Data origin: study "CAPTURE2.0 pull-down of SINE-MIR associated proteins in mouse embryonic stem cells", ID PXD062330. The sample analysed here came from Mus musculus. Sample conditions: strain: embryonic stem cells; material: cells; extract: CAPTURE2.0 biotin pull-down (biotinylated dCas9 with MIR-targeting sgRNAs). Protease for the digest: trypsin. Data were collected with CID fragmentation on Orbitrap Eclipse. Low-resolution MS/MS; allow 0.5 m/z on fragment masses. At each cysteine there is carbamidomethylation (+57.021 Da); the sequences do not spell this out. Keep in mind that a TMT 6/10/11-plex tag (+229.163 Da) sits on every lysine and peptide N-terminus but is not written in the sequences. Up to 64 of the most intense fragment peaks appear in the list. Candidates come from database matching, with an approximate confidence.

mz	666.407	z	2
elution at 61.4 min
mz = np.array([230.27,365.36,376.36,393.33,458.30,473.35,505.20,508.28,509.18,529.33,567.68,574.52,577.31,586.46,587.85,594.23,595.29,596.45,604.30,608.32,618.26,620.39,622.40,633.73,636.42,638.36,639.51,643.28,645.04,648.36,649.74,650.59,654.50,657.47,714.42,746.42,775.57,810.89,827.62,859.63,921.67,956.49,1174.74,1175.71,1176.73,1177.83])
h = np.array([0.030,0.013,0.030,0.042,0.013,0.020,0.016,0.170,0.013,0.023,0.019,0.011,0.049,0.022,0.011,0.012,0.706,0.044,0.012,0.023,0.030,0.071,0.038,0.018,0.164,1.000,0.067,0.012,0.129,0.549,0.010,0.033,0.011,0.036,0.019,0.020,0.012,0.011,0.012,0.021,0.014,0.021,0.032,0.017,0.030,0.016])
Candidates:
- GWIQLEK [high]
Modifications: only the fixed ones; Formula: C57[13C]8H104N12[15N]2O15; Calculated monoisotopic mass: 1330.8015 Da; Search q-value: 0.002; Residues whose order the peaks leave open: G1-W2, L5-E6
Peak identities: y1 at 376.36, y3 at 618.26, y4 at 746.42, y5 at 859.63, b3 at 586.46, b6 at 956.49, precursor-H2O²⁺ at 657.47